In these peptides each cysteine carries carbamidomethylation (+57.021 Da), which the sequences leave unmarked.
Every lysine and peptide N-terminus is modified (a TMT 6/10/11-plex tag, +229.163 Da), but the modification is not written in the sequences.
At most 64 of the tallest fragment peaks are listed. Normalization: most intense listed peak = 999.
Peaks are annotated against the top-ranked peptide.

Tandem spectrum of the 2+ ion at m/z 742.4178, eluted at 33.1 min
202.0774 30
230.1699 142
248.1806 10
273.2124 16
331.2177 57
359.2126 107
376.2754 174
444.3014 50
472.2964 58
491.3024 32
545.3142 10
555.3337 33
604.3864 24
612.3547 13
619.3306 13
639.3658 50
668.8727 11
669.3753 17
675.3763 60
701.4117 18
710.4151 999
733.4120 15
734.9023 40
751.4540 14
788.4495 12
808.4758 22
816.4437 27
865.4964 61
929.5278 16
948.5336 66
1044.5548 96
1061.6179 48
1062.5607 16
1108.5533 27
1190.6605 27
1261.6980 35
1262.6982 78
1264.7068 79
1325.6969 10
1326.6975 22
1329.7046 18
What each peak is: 376.2754 = y1+, 491.3024 = y2+, 604.3864 = y3+, 751.4540 = y4+, 808.4758 = y5+, 865.4964 = y6+, 359.2126 = b1+, 472.2964 = b2+, 619.3306 = b3+, 1108.5533 = b8+, 948.5336 = y7-CH4SO+, 1061.6179 = y8-CH4SO+, 555.3337 = b3-CH4SO+, 612.3547 = b4-CH4SO+, 669.3753 = b5-CH4SO+, 816.4437 = b6-CH4SO+, 929.5278 = b7-CH4SO+, 1044.5548 = b8-CH4SO+, 331.2177 = a1+, 444.3014 = a2+, 710.4151 = p-CH4SO++, 733.4120 = p-H2O++, 230.1699 = tag ion
Likeliest peptide: ELM[+15.9949]GGFLDK (99%)
Mods: oxidation on M3
Molecular formula: C61[13C]8H112N12[15N]2O19S
Error: +3.5 ppm
Share of listed intensity explained: 80%
Bonds covered: 8 of 8

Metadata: This sample is of Chryseobacterium sp. P567 origin. Conditions of this sample: strain: WX1; material: cells; time: 24 h; medium: doxycycline degradation medium. Proteins were digested with trypsin. Acquisition details: instrument Orbitrap Exploris 480, fragmentation HCD.